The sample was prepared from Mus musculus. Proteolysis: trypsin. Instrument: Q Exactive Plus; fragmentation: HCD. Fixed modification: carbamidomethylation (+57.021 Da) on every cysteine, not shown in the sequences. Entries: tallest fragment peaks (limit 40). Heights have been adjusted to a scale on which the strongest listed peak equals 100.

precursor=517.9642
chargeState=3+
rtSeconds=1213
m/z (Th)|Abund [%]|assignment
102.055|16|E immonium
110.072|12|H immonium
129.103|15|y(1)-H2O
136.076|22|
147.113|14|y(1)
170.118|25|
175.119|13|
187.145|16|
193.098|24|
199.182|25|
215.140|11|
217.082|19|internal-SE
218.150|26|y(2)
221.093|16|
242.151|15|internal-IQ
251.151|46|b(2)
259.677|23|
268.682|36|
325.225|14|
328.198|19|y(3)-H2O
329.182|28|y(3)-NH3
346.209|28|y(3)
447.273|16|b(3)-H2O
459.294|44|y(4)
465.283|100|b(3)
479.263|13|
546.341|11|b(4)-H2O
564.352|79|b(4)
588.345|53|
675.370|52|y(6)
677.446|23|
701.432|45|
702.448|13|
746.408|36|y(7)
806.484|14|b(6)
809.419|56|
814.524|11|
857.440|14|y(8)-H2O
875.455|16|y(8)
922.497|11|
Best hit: LHK[hydroxyisobutyryl]VIEASEIQAK (confidence 0.90)
Calculated mass: 1550.8668 Da | Precursor mass error: +2.6 ppm